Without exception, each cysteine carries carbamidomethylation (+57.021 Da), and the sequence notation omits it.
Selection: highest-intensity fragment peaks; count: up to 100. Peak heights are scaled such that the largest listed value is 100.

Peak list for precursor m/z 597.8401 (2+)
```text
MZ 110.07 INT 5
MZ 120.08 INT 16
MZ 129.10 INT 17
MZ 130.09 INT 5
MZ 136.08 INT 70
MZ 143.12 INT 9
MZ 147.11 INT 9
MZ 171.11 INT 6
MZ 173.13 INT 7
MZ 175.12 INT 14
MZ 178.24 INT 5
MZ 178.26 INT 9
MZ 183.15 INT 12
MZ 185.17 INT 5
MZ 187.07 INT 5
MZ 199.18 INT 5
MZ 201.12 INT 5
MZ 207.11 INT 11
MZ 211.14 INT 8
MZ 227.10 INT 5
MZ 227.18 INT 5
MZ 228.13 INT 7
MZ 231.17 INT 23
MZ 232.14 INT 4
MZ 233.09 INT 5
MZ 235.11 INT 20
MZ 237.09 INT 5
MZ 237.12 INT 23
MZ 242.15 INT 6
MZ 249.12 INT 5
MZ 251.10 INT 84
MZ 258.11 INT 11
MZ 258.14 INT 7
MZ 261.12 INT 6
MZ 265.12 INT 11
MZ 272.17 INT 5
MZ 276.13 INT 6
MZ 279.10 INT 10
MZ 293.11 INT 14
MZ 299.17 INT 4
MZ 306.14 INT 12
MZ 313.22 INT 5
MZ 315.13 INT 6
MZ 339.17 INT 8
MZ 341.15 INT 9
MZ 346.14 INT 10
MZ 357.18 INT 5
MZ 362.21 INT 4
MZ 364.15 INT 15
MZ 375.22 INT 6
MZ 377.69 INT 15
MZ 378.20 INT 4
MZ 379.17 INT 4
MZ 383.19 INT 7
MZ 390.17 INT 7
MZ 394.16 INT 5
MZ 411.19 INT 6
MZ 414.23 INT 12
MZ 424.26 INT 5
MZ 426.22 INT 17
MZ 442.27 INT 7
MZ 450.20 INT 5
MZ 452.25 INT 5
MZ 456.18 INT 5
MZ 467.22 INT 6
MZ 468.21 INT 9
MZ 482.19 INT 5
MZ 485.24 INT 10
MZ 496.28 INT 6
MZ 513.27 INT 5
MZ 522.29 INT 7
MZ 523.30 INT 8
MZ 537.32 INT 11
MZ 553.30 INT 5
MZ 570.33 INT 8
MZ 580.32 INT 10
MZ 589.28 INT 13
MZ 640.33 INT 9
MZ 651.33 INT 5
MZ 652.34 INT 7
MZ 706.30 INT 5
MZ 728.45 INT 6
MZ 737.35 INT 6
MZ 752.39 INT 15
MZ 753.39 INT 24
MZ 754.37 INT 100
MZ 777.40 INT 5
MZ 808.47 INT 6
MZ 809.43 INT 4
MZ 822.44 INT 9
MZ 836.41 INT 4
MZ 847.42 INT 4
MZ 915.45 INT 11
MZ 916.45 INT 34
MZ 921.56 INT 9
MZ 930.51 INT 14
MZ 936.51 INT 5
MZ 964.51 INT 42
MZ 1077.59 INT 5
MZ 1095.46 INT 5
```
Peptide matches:
1. KLGDPENPLLV 99%
PTMs: none
Elemental formula: C54H91N13O17
Monoisotopic mass: 1193.6656 Da
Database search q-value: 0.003
Observed mass: 1193.666 Da
Order taken from the database: K1-D4, P5-E6
Ion assignments: 754.37 = b(7), 964.51 = b(9), 231.17 = y(2), 426.22 = b(8)(2+), 377.69 = b(7)(2+), 414.23 = b(4), 341.15 = int(PEN), 640.33 = b(6), 383.19 = int(LGDP), 737.35 = b(7)-NH3, 456.18 = int(DPEN), 1077.59 = b(10), 936.51 = a(9)

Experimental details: Sample organism: Moorella thermoacetica ATCC 39073. The peptides come from proteins digested with trypsin. Acquired on Orbitrap Fusion Lumos with HCD.